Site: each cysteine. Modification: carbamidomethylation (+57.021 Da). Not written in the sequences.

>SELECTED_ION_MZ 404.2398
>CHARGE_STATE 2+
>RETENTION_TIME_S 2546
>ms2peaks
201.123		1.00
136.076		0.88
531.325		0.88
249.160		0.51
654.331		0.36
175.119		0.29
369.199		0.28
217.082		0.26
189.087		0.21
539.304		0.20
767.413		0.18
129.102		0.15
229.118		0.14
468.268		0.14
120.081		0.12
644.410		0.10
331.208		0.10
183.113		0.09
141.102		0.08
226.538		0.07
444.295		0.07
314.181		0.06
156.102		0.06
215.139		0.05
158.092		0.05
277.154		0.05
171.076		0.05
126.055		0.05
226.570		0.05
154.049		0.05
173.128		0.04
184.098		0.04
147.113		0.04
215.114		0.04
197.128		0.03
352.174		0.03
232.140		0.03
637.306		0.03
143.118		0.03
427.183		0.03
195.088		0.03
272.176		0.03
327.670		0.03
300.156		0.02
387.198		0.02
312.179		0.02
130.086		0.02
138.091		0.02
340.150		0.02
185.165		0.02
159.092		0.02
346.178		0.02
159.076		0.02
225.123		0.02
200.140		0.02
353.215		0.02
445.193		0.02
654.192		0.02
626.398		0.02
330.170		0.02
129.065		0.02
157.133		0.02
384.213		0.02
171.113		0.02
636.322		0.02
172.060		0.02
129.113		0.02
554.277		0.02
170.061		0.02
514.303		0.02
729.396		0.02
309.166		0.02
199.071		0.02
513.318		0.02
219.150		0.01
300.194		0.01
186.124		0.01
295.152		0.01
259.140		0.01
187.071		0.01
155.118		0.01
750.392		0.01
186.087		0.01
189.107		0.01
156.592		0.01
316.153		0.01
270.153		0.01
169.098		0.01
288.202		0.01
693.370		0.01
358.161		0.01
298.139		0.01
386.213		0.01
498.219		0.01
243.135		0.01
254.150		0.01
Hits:
1) YISIVGR (almost certain, 99%)
Elemental formula: C37H62N10O10; Calculated mass: 806.4650 Da; Precursor mass error: +0.0 ppm; Intensity explained: 40%; Neutral mass: 806.465 Da; Stretches of unproven order: none
Peak assignments: y1 (175.119), y2 (232.140), y3 (331.208), y4 (444.295), y5 (531.325), y6 (644.410), b2 (277.154), y1-NH3 (158.092), y2-NH3 (215.114), y3-NH3 (314.181), y5-H2O (513.318), y5-NH3 (514.303), y6-H2O (626.398), b2-H2O (259.140), b3-H2O (346.178), a2 (249.160), SIV internal (300.194), imm. R (129.113), imm. Y (136.076)
Further peaks fit a co-eluting peptide: DLSEIDAVGHR, 3+, precursor 404.54. Ions: b2 (229.118), y2 (312.179), b3 (316.153), y3 (369.199), b4 (445.193), y4 (468.268), y5 (539.304), y6 (654.331), y7 (767.413)

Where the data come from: The sample is from Fervidobacterium pennivorans DSM 9078. Sample details: strain: DSM 9078; genome: CP003260. Digestion was done with trypsin. The experiment used Orbitrap Exploris 480 as its mass spectrometer.